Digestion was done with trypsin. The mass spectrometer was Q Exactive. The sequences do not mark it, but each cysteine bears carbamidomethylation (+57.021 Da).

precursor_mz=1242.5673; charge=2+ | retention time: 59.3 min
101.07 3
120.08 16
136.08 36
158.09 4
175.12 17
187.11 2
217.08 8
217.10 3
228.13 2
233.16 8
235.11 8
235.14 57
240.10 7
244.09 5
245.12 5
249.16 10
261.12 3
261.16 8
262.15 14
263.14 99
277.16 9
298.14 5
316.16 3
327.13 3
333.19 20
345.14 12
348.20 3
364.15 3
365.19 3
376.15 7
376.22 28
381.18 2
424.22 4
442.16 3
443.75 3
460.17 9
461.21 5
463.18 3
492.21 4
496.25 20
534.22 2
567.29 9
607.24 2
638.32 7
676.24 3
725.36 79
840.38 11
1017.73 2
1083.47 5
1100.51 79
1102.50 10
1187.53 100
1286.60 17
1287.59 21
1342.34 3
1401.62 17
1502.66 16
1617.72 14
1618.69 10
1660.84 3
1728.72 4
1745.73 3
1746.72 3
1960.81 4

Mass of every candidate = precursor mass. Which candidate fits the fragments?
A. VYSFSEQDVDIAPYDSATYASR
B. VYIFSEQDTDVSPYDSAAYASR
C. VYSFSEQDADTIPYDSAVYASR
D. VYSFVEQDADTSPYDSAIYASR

(B)
A count of matched b and y ions gives 5 for A, 16 for B, 5 for C and 6 for D.

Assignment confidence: near certain, 99%
Fragment annotation: [(175.12, "y1 +R"), (262.15, "y2 +S"), (333.19, "y3 +A"), (496.25, "y4 +Y"), (567.29, "y5 +A"), (638.32, "y6 +A"), (725.36, "y7 +S"), (840.38, "y8 +D"), (1100.51, "y10 +PY"), (1187.53, "y11 +S"), (1286.60, "y12 +V"), (1401.62, "y13 +D"), (1502.66, "y14 +T"), (1617.72, "y15 +D"), (263.14, "b2 +VY"), (376.22, "b3 +I"), (158.09, "y1-NH3"), (316.16, "y3-NH3"), (1083.47, "y10-NH3"), (1728.72, "y16-NH3"), (1102.50, "y20-H2O++"), (245.12, "b2-H2O"), (235.14, "a2"), (187.11, "internal VS"), (217.08, "internal SE"), (233.16, "internal IF-CO"), (235.11, "internal FS"), (244.09, "internal QD"), (249.16, "internal YI-CO"), (261.12, "internal PY"), (261.16, "internal IF"), (277.16, "internal YI"), (327.13, "internal SEQ-H2O"), (345.14, "internal SEQ"), (364.15, "internal FSE"), (376.15, "internal PYD"), (424.22, "internal YIF"), (460.17, "internal SEQD"), (492.21, "internal FSEQ"), (534.22, "internal PYDSA"), (101.07, "imm(Q)"), (120.08, "imm(F)"), (136.08, "imm(Y)")]